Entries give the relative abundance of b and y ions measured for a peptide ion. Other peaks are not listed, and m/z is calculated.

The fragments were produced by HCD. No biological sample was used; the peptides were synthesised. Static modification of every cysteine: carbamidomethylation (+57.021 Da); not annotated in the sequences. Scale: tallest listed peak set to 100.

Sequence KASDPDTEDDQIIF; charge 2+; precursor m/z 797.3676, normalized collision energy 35
m/z:166.086 int:27 annotation:y(1)
m/z:200.139 int:6 annotation:b(2)
m/z:279.170 int:69 annotation:y(2)
m/z:287.171 int:6 annotation:b(3)
m/z:358.167 int:3 annotation:b(7)++
m/z:402.198 int:67 annotation:b(4)
m/z:422.688 int:4 annotation:b(8)++
m/z:480.201 int:8 annotation:b(9)++
m/z:499.251 int:2 annotation:b(5)
m/z:537.715 int:28 annotation:b(10)++
m/z:601.744 int:21 annotation:b(11)++
m/z:614.278 int:34 annotation:b(6)
m/z:658.286 int:18 annotation:b(12)++
m/z:715.326 int:26 annotation:b(7)
m/z:844.368 int:40 annotation:b(8)
m/z:959.395 int:32 annotation:b(9)
m/z:1074.422 int:31 annotation:b(10)
m/z:1202.481 int:100 annotation:b(11)
m/z:1315.565 int:34 annotation:b(12)

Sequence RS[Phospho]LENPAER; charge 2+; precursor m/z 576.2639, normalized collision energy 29
m/z:175.119 int:100 annotation:y(1)
m/z:304.162 int:9 annotation:y(2)
m/z:324.107 int:47 annotation:b(2)
m/z:472.251 int:63 annotation:y(4)
m/z:566.233 int:27 annotation:b(4)
m/z:586.294 int:67 annotation:y(5)
m/z:680.276 int:61 annotation:b(5)
m/z:715.337 int:25 annotation:y(6)
m/z:828.421 int:65 annotation:y(7)
m/z:848.366 int:12 annotation:b(7)
m/z:977.409 int:35 annotation:b(8)
m/z:995.419 int:13 annotation:y(8)

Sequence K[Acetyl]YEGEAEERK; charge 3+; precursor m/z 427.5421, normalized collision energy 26
m/z:147.113 int:3 annotation:y(1)
m/z:152.111 int:10 annotation:y(2)++
m/z:216.632 int:5 annotation:y(3)++
m/z:281.153 int:5 annotation:y(4)++
m/z:303.214 int:12 annotation:y(2)
m/z:316.672 int:44 annotation:y(5)++
m/z:325.145 int:1 annotation:b(5)++
m/z:334.176 int:23 annotation:b(2)
m/z:381.193 int:4 annotation:y(6)++
m/z:409.704 int:35 annotation:y(7)++
m/z:432.257 int:29 annotation:y(3)
m/z:463.219 int:14 annotation:b(3)
m/z:474.225 int:88 annotation:y(8)++
m/z:520.240 int:17 annotation:b(4)
m/z:555.757 int:100 annotation:y(9)++
m/z:561.299 int:38 annotation:y(4)
m/z:567.757 int:2 annotation:b(9)++
m/z:632.336 int:33 annotation:y(5)
m/z:649.283 int:19 annotation:b(5)
m/z:720.320 int:4 annotation:b(6)
m/z:761.379 int:4 annotation:y(6)
m/z:818.400 int:24 annotation:y(7)
m/z:947.443 int:4 annotation:y(8)

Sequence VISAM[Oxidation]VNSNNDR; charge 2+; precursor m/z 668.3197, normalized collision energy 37
m/z:175.119 int:54 annotation:y(1)
m/z:213.160 int:44 annotation:b(2)
m/z:290.146 int:17 annotation:y(2)
m/z:300.192 int:15 annotation:b(3)
m/z:404.189 int:6 annotation:y(3)
m/z:518.232 int:20 annotation:y(4)
m/z:605.264 int:39 annotation:y(5)
m/z:719.307 int:100 annotation:y(6)
m/z:818.375 int:91 annotation:y(7)
m/z:965.411 int:17 annotation:y(8)
m/z:1036.448 int:7 annotation:y(9)
m/z:1123.480 int:35 annotation:y(10)

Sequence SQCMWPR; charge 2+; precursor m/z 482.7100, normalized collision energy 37
m/z:175.119 int:32 annotation:y(1)
m/z:216.098 int:32 annotation:b(2)
m/z:272.172 int:60 annotation:y(2)
m/z:376.129 int:10 annotation:b(3)
m/z:458.251 int:35 annotation:y(3)
m/z:589.292 int:40 annotation:y(4)
m/z:749.322 int:100 annotation:y(5)

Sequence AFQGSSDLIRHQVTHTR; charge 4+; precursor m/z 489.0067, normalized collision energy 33
m/z:175.119 int:29 annotation:y(1)
m/z:207.116 int:4 annotation:y(3)++
m/z:219.113 int:33 annotation:b(2)
m/z:257.640 int:4 annotation:y(4)++
m/z:276.167 int:10 annotation:y(2)
m/z:345.525 int:2 annotation:y(8)+++
m/z:347.171 int:6 annotation:b(3)
m/z:371.204 int:6 annotation:y(6)++
m/z:383.220 int:6 annotation:y(9)+++
m/z:413.226 int:19 annotation:y(3)
m/z:420.914 int:21 annotation:y(10)+++
m/z:439.733 int:15 annotation:y(7)++
m/z:459.257 int:12 annotation:y(11)+++
m/z:488.267 int:48 annotation:y(12)+++
m/z:514.273 int:54 annotation:y(4)
m/z:517.278 int:25 annotation:y(13)+++
m/z:517.784 int:54 annotation:y(8)++
m/z:536.285 int:58 annotation:y(14)+++
m/z:538.280 int:2 annotation:b(10)++
m/z:574.326 int:79 annotation:y(9)++
m/z:613.342 int:40 annotation:y(5)
m/z:630.868 int:100 annotation:y(10)++
m/z:688.381 int:79 annotation:y(11)++
m/z:731.897 int:96 annotation:y(12)++
m/z:741.400 int:21 annotation:y(6)
m/z:775.413 int:40 annotation:y(13)++
m/z:803.924 int:46 annotation:y(14)++
m/z:878.459 int:10 annotation:y(7)

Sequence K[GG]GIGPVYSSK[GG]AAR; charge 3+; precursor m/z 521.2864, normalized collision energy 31
m/z:175.119 int:13 annotation:y(1)
m/z:246.156 int:8 annotation:y(2)
m/z:280.169 int:6 annotation:y(4)++
m/z:284.166 int:9 annotation:b(5)++
m/z:300.167 int:4 annotation:b(2)
m/z:317.193 int:29 annotation:y(3)
m/z:323.685 int:16 annotation:y(5)++
m/z:333.700 int:2 annotation:b(6)++
m/z:367.201 int:26 annotation:y(6)++
m/z:413.251 int:19 annotation:b(3)
m/z:415.232 int:3 annotation:b(7)++
m/z:448.733 int:24 annotation:y(7)++
m/z:458.748 int:2 annotation:b(8)++
m/z:470.272 int:46 annotation:b(4)
m/z:546.793 int:7 annotation:y(9)++
m/z:559.331 int:25 annotation:y(4)
m/z:567.325 int:14 annotation:b(5)
m/z:575.304 int:9 annotation:y(10)++
m/z:631.846 int:2 annotation:y(11)++
m/z:646.363 int:62 annotation:y(5)
m/z:660.357 int:4 annotation:y(12)++
m/z:666.393 int:100 annotation:b(6)
m/z:733.395 int:97 annotation:y(6)
m/z:829.457 int:18 annotation:b(7)
m/z:896.458 int:55 annotation:y(7)
m/z:916.489 int:4 annotation:b(8)
m/z:995.527 int:6 annotation:y(8)
m/z:1003.521 int:2 annotation:b(9)

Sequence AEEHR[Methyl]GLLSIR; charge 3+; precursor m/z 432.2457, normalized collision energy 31
m/z:175.119 int:17 annotation:y(1)
m/z:201.087 int:17 annotation:b(2)
m/z:288.203 int:3 annotation:y(2)
m/z:319.156 int:3 annotation:b(5)++
m/z:347.667 int:2 annotation:b(6)++
m/z:375.235 int:15 annotation:y(3)
m/z:404.209 int:3 annotation:b(7)++
m/z:414.774 int:15 annotation:y(7)++
m/z:460.751 int:1 annotation:b(8)++
m/z:483.304 int:69 annotation:y(8)++
m/z:488.319 int:15 annotation:y(4)
m/z:547.825 int:100 annotation:y(9)++
m/z:601.403 int:3 annotation:y(5)
m/z:612.346 int:60 annotation:y(10)++
m/z:658.425 int:14 annotation:y(6)
m/z:807.411 int:1 annotation:b(7)

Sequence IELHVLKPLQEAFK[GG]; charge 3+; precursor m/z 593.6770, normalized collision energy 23
m/z:243.134 int:6 annotation:b(2)
m/z:261.156 int:18 annotation:y(1)
m/z:356.218 int:2 annotation:b(3)
m/z:408.224 int:4 annotation:y(2)
m/z:417.266 int:2 annotation:b(7)++
m/z:473.753 int:2 annotation:y(7)++
m/z:479.261 int:1 annotation:y(3)
m/z:493.277 int:3 annotation:b(4)
m/z:522.334 int:2 annotation:b(9)++
m/z:537.801 int:2 annotation:y(8)++
m/z:586.364 int:1 annotation:b(10)++
m/z:592.345 int:6 annotation:b(5)
m/z:594.343 int:100 annotation:y(9)++
m/z:643.877 int:4 annotation:y(10)++
m/z:650.885 int:3 annotation:b(11)++
m/z:686.403 int:10 annotation:b(12)++
m/z:705.429 int:6 annotation:b(6)
m/z:712.406 int:8 annotation:y(11)++
m/z:759.938 int:30 annotation:b(13)++
m/z:768.948 int:23 annotation:y(12)++
m/z:946.499 int:2 annotation:y(7)

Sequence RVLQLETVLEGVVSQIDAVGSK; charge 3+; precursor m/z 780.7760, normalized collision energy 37
m/z:147.113 int:62 annotation:y(1)
m/z:234.145 int:26 annotation:y(2)
m/z:249.163 int:14 annotation:b(4)++
m/z:291.166 int:82 annotation:y(3)
m/z:369.261 int:8 annotation:b(3)
m/z:390.235 int:33 annotation:y(4)
m/z:420.751 int:12 annotation:b(7)++
m/z:461.272 int:60 annotation:y(5)
m/z:497.319 int:24 annotation:b(4)
m/z:576.299 int:51 annotation:y(6)
m/z:610.404 int:22 annotation:b(5)
m/z:689.383 int:44 annotation:y(7)
m/z:701.383 int:8 annotation:y(14)++
m/z:739.446 int:36 annotation:b(6)
m/z:817.441 int:29 annotation:y(8)
m/z:840.494 int:67 annotation:b(7)
m/z:904.473 int:64 annotation:y(9)
m/z:939.562 int:100 annotation:b(8)
m/z:1003.542 int:57 annotation:y(10)
m/z:1092.610 int:10 annotation:y(21)++
m/z:1159.632 int:14 annotation:y(12)
m/z:1181.689 int:22 annotation:b(10)
m/z:1238.710 int:76 annotation:b(11)
m/z:1337.779 int:22 annotation:b(12)

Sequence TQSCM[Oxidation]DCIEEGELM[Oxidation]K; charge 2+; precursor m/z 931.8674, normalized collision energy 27
m/z:147.113 int:15 annotation:y(1)
m/z:230.114 int:100 annotation:b(2)
m/z:294.148 int:41 annotation:y(2)
m/z:317.146 int:25 annotation:b(3)
m/z:407.232 int:43 annotation:y(3)
m/z:477.176 int:9 annotation:b(4)
m/z:536.275 int:11 annotation:y(4)
m/z:593.296 int:68 annotation:y(5)
m/z:624.212 int:9 annotation:b(5)
m/z:693.783 int:7 annotation:y(11)++
m/z:722.339 int:56 annotation:y(6)
m/z:739.239 int:16 annotation:b(6)
m/z:773.798 int:27 annotation:y(12)++
m/z:817.314 int:96 annotation:y(13)++
m/z:851.382 int:84 annotation:y(7)
m/z:881.344 int:8 annotation:y(14)++
m/z:899.269 int:7 annotation:b(7)
m/z:964.466 int:32 annotation:y(8)
m/z:1012.353 int:16 annotation:b(8)
m/z:1124.496 int:28 annotation:y(9)
m/z:1141.396 int:13 annotation:b(9)
m/z:1239.523 int:35 annotation:y(10)
m/z:1270.438 int:9 annotation:b(10)
m/z:1386.559 int:20 annotation:y(11)
m/z:1456.503 int:6 annotation:b(12)
m/z:1546.589 int:11 annotation:y(12)
m/z:1633.621 int:29 annotation:y(13)

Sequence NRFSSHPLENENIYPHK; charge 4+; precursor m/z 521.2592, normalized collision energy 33
m/z:147.113 int:18 annotation:y(1)
m/z:253.130 int:9 annotation:b(4)++
m/z:271.151 int:3 annotation:b(2)
m/z:272.648 int:3 annotation:y(4)++
m/z:284.172 int:48 annotation:y(2)
m/z:365.175 int:23 annotation:b(6)++
m/z:381.224 int:89 annotation:y(3)
m/z:413.701 int:12 annotation:b(7)++
m/z:418.220 int:2 annotation:b(3)
m/z:470.243 int:30 annotation:b(8)++
m/z:505.252 int:3 annotation:b(4)
m/z:534.765 int:69 annotation:b(9)++
m/z:544.288 int:40 annotation:y(4)
m/z:591.786 int:95 annotation:b(10)++
m/z:592.284 int:81 annotation:b(5)
m/z:656.307 int:80 annotation:b(11)++
m/z:657.372 int:10 annotation:y(5)
m/z:677.344 int:3 annotation:y(11)++
m/z:713.329 int:73 annotation:b(12)++
m/z:729.343 int:100 annotation:b(6)
m/z:769.871 int:6 annotation:b(13)++
m/z:771.415 int:10 annotation:y(6)
m/z:939.480 int:6 annotation:b(8)
m/z:1068.522 int:3 annotation:b(9)